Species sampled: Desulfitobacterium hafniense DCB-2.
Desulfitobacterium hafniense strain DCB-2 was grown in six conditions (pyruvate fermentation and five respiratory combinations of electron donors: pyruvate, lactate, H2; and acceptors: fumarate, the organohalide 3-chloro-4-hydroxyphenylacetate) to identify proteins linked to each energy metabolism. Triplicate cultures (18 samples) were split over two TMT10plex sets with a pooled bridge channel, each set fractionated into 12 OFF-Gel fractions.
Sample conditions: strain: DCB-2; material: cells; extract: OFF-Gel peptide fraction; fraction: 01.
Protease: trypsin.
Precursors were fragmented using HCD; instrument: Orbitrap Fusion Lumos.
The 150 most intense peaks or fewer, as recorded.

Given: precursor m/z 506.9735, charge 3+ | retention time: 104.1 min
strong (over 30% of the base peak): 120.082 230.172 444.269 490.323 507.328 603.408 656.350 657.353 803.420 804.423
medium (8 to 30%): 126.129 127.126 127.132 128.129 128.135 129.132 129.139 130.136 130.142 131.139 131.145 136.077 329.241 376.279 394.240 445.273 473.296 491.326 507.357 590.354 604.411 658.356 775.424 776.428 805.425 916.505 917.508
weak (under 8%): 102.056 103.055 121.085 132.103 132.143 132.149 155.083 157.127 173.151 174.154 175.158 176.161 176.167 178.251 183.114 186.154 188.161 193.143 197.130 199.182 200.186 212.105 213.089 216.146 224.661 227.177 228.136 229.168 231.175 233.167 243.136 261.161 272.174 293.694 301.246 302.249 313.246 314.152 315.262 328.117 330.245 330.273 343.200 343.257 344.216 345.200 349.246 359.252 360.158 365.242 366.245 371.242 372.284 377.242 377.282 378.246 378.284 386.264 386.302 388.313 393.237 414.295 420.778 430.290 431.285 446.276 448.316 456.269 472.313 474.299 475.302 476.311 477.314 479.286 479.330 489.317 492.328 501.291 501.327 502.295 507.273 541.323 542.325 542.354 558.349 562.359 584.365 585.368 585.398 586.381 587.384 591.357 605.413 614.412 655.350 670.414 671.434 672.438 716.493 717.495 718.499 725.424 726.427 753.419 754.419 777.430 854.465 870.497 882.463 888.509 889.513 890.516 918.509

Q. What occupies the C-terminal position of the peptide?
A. That is lysine (K).

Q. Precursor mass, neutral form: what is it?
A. First m/z − 1.00728, then × 3: 1517.899 Da.

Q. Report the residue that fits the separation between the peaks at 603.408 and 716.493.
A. The gap is 113.085, which matches leucine or isoleucine (L/I), residue mass 113.084.

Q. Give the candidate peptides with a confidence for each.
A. (+229.16)-VDPDFLLNK(+229.16) 99%

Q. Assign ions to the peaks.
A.
  120.082 imm. F
  121.085 imm. F isotope
  126.129 reporter
  127.126 reporter
  127.132 reporter
  128.129 reporter
  128.135 reporter
  129.132 reporter
  129.139 reporter
  130.136 reporter
  130.142 reporter
  131.139 reporter
  131.145 reporter
  132.143 reporter isotope
  132.149 reporter isotope
  199.182 LL-CO internal
  200.186 LL-CO internal isotope
  213.089 DP internal
  227.177 LL internal
  228.136 LN internal
  230.172 intact tag
  231.175 intact tag isotope
  233.167 FL-CO internal
  261.161 FL internal
  293.694 y3-NH3++
  301.246 a1+
  302.249 a1+ isotope
  328.117 DPD internal
  329.241 b1+
  330.245 b1+ isotope
  359.252 y1-NH3+
  360.158 PDF internal
  376.279 y1+
  377.282 y1+ isotope
  378.284 y1+ 2nd isotope
  444.269 b2+
  445.273 b2+ isotope
  446.276 b2+ 2nd isotope
  472.313 y2-H2O+
  473.296 y2-NH3+
  474.299 y2-NH3+ isotope
  475.302 y2-NH3+ 2nd isotope
  490.323 y2+
  491.326 y2+ isotope
  492.328 y2+ 2nd isotope
  541.323 b3+
  542.325 b3+ isotope
  585.398 y3-H2O+
  586.381 y3-NH3+
  587.384 y3-NH3+ isotope
  603.408 y3+
  604.411 y3+ isotope
  605.413 y3+ 2nd isotope
  656.350 b4+
  657.353 b4+ isotope
  658.356 b4+ 2nd isotope
  716.493 y4+
  717.495 y4+ isotope
  718.499 y4+ 2nd isotope
  775.424 a5+
  776.428 a5+ isotope
  777.430 a5+ 2nd isotope
  803.420 b5+
  804.423 b5+ isotope
  805.425 b5+ 2nd isotope
  888.509 a6+
  889.513 a6+ isotope
  890.516 a6+ 2nd isotope
  916.505 b6+
  917.508 b6+ isotope
  918.509 b6+ 2nd isotope

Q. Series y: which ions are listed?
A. y1, y2, y3 and y4.

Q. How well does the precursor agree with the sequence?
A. The mass error is +8.4 ppm, as the calculated m/z is 506.9693.

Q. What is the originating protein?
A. Putative ATP-dependent helicase (Dhaf_4009, B8FT03), residues 367 to 375.